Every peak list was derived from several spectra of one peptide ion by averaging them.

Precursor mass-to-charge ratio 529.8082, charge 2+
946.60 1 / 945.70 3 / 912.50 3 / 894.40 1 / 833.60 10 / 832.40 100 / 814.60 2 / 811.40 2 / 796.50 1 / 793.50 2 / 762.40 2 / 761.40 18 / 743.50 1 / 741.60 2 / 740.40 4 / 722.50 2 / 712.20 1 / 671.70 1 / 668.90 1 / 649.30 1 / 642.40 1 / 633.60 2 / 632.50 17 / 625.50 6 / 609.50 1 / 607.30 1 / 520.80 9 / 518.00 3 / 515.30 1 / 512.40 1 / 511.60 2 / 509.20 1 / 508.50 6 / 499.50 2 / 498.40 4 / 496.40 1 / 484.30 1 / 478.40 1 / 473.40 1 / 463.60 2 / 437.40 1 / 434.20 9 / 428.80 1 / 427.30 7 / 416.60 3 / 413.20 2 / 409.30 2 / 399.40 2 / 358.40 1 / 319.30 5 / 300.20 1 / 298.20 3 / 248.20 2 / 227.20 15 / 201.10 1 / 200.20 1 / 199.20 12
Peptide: LLAEVVDATK, 99%
Modifications: none; Elemental formula: C47H83N11O16; Monoisotopic mass: 1057.6019 Da; Intensity explained: 81%; From protein: Cytochrome b-c1 complex subunit 2, mitochondrial (qcr2, P78761); Location: 118-127; Species: Schizosaccharomyces pombe
Peak identities: 199.20 a2, 227.20 b2, 248.20 y2, 298.20 b3, 319.30 y3, 399.40 a4, 416.60 y8(2+), 427.30 b4, 434.20 y4, 498.40 a5, 520.80 precursor-18(2+), 625.50 b6, 632.50 y6, 633.60 y6 13C, 740.40 b7, 741.60 b7 13C, 761.40 y7, 762.40 y7 13C, 832.40 y8, 833.60 y8 13C, 912.50 b9

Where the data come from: Sampled organism(s): Schizosaccharomyces pombe. Peptides were fragmented with CID. Fragment tolerance: 0.5 m/z.